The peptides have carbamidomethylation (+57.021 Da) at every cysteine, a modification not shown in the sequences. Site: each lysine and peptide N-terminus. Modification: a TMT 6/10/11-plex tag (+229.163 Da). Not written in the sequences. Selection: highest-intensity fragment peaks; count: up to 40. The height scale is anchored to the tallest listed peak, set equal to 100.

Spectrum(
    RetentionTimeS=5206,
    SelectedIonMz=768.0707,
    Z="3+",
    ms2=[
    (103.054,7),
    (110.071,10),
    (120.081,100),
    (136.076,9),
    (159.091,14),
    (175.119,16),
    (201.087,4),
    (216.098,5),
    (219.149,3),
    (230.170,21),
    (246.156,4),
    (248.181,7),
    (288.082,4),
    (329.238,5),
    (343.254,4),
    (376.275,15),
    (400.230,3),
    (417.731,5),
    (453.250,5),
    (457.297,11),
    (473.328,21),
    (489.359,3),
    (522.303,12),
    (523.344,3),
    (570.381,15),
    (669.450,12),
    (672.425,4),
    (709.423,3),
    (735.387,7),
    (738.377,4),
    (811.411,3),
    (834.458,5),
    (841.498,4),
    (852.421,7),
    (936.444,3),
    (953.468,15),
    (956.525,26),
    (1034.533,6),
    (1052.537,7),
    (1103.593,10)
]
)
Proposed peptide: VQLVGDDFFVTNTDYLAR [0.99]
Mods: only the fixed ones | Error: +2.5 ppm | Share of listed intensity explained: 70% | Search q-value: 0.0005 | Neutral mass: 2301.190 Da
Peak identities: 120.081 (immonium F), 136.076 (immonium Y), 175.119 (y1), 216.098 (int(TN)), 230.170 (whole tag), 246.156 (y2), 288.082 (int(GDD)), 329.238 (b1), 457.297 (b2), 522.303 (y4), 570.381 (b3), 669.450 (b4), 738.377 (y6), 841.498 (b6), 852.421 (y7), 936.444 (y8-NH3), 953.468 (y8), 956.525 (b7), 1034.533 (y9-H2O), 1052.537 (y9), 1103.593 (b8)

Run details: Digestion: trypsin. Measured on Q Exactive (HCD).